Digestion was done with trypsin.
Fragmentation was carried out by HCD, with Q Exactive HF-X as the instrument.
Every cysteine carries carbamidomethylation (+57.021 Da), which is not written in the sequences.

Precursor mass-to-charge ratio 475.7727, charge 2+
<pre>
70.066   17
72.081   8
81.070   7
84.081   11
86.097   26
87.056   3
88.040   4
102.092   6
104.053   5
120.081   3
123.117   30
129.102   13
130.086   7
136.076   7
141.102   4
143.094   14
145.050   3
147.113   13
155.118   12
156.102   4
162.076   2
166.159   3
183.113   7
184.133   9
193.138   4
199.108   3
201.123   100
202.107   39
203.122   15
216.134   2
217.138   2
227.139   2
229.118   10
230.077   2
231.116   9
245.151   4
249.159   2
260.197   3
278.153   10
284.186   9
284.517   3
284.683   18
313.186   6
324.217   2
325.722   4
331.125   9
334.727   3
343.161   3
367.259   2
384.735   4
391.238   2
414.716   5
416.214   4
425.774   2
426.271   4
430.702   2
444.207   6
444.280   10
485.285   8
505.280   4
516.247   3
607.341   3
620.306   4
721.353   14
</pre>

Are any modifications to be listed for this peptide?
Negative.

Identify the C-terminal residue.
It is leucine or isoleucine (L/I).

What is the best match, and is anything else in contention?
- VMLYPSKI [0.95]

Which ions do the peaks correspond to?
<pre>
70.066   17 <imm P>
72.081   8 <imm V>
81.070   7 <?>
84.081   11 <imm K-NH3>
86.097   26 <imm L/I>
87.056   3 <?>
88.040   4 <?>
102.092   6 <?>
104.053   5 <imm M>
120.081   3 <?>
123.117   30 <?>
129.102   13 <?>
130.086   7 <?>
136.076   7 <imm Y>
141.102   4 <?>
143.094   14 <?>
145.050   3 <?>
147.113   13 <?>
155.118   12 <?>
156.102   4 <?>
162.076   2 <?>
166.159   3 <?>
183.113   7 <?>
184.133   9 <?>
193.138   4 <?>
199.108   3 <?>
201.123   100 <?>
202.107   39 <?>
203.122   15 <a2>
216.134   2 <?>
217.138   2 <?>
227.139   2 <?>
229.118   10 <?>
230.077   2 <?>
231.116   9 <b2>
245.151   4 <?>
249.159   2 <?>
260.197   3 <y2>
278.153   10 <?>
284.186   9 <?>
284.517   3 <?>
284.683   18 <?>
313.186   6 <?>
324.217   2 <?>
325.722   4 <?>
331.125   9 <?>
334.727   3 <?>
343.161   3 <?>
367.259   2 <?>
384.735   4 <?>
391.238   2 <?>
414.716   5 <?>
416.214   4 <?>
425.774   2 <?>
426.271   4 <y4-H2O>
430.702   2 <?>
444.207   6 <?>
444.280   10 <y4>
485.285   8 <?>
505.280   4 <?>
516.247   3 <?>
607.341   3 <y5>
620.306   4 <?>
721.353   14 <?>
</pre>

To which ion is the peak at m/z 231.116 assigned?
The annotation at m/z 231.116 is b2, which stands for the first 2 residues (VM), charge 1+.